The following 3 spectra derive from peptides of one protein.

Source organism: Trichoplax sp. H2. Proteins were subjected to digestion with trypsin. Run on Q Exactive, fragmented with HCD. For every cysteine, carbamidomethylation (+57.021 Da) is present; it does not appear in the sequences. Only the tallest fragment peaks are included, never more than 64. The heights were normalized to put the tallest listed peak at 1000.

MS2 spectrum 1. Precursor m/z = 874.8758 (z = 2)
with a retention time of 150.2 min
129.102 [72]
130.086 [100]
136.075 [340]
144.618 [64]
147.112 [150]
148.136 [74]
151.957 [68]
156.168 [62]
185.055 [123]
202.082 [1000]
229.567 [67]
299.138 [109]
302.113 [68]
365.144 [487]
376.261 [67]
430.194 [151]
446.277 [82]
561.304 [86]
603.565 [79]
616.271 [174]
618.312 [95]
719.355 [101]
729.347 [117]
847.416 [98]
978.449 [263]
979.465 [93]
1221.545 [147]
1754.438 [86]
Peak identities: 147.112 y1 | 618.312 y6 | 719.355 y7 | 847.416 y8 | 978.449 y9 | 1221.545 y11 | 202.082 b2 | 365.144 b3 | 129.102 y1-18 | 130.086 y1-17 | 185.055 b2-17 | 430.194 int. QTAE | 136.075 Imm-Y
Likeliest peptide: SNYYNEMQTAEEAAK (99%)

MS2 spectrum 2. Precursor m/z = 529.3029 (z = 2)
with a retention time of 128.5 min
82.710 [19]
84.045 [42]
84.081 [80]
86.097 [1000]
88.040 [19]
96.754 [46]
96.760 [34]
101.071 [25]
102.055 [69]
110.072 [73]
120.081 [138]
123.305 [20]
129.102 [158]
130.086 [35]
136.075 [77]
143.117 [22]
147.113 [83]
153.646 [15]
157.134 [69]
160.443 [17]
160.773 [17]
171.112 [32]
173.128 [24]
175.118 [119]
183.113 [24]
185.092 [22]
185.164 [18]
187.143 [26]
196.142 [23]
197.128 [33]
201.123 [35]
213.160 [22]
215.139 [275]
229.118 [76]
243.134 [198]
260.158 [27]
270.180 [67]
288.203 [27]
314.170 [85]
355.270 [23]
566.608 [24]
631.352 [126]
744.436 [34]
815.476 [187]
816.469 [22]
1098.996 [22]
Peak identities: 175.118 y1 | 288.203 y2 | 631.352 y5 | 744.436 y6 | 815.476 y7 | 243.134 b2 | 314.170 b3 | 215.139 a2 | 84.045 Imm-E-18 | 86.097 Imm-L/I | 101.071 Imm-Q | 102.055 Imm-E
Likeliest peptide: LEALTNQLR (99%)

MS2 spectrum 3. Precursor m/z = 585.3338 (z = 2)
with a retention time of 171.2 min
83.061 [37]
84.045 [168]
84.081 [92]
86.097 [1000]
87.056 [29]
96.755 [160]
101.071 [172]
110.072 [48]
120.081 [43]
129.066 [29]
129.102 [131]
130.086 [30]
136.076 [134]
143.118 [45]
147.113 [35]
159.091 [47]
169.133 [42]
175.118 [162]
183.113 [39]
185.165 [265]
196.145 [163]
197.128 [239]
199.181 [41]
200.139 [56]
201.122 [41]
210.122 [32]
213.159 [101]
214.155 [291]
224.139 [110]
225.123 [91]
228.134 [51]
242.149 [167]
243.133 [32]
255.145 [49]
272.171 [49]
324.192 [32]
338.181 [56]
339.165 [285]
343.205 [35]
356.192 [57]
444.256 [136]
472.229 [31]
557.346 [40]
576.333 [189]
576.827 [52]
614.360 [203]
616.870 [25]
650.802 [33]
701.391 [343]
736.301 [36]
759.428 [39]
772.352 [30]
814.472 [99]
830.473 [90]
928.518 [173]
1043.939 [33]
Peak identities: 175.118 y1 | 272.171 y2 | 343.205 y3 | 444.256 y4 | 614.360 y6 | 701.391 y7 | 814.472 y8 | 928.518 y9 | 242.149 b2 | 356.192 b3 | 255.145 y2-17 | 224.139 b2-18 | 225.123 b2-17 | 338.181 b3-18 | 339.165 b3-17 | 101.071 a1 | 214.155 a2 | 576.333 prec-18^2+ | 183.113 int. LS-18 | 200.139 int. LN-28 | 201.122 int. LS | 228.134 int. LN | 84.045 Imm-Q-17 | 86.097 Imm-L/I | 87.056 Imm-N
Likeliest peptide: QLNLSGITAPR (99%)

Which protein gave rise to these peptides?
Staphylococcal nuclease domain-containing protein 1 (TRIADDRAFT_49990, B3RRQ5, Trichoplax adhaerens).

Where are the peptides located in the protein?
QLNLSGITAPR (36-46), SNYYNEMQTAEEAAK (524-538), LEALTNQLR (597-605).

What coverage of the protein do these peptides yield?
They cover 35 of 793 residues (4%).